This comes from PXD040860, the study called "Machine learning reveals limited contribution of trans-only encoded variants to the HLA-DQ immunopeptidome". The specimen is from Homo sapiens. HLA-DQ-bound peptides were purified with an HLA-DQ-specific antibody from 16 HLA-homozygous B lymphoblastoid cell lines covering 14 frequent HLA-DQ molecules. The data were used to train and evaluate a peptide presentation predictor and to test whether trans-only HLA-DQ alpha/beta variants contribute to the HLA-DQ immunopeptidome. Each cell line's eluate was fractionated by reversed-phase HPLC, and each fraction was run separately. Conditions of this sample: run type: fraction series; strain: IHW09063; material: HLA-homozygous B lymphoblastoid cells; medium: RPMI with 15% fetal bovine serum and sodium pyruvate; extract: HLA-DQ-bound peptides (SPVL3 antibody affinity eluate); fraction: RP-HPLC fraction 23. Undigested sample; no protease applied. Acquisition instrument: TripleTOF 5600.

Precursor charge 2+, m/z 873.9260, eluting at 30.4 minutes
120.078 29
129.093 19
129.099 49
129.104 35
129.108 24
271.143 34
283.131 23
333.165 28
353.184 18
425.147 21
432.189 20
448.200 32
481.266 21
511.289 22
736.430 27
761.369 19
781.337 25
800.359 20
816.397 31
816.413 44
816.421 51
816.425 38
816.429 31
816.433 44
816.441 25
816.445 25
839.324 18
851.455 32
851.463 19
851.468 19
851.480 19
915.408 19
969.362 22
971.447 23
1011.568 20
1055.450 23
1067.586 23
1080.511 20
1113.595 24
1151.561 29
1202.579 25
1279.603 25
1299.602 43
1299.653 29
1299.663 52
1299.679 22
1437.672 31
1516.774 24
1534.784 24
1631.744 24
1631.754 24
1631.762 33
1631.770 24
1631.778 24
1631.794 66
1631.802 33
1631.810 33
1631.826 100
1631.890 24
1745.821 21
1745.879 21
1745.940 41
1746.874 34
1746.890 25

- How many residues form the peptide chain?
  The peptide is 16 residues long.

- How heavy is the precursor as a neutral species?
  It is 1745.837 Da, since (m/z − 1.00728) × 2 gives that value.

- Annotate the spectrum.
  333.165 y3; 448.200 y4; 781.337 y6; 1080.511 y9; 1151.561 y10; 1279.603 y11; 1437.672 y13; 1534.784 y14; 1631.810 y15; 816.413 y15^2+; 851.463 b9; 1299.653 b12; 1516.774 y14-H2O; 353.184 int PPSA; 120.078 imm F

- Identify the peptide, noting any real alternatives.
  DPPSAKAAIDWFDGKE
Match confidence: 99%

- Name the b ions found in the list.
  b9 and b12.

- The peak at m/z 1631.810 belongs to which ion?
  At m/z 1631.810: y15, corresponding to the last 15 residues (PPSAKAAIDWFDGKE), charge 1+.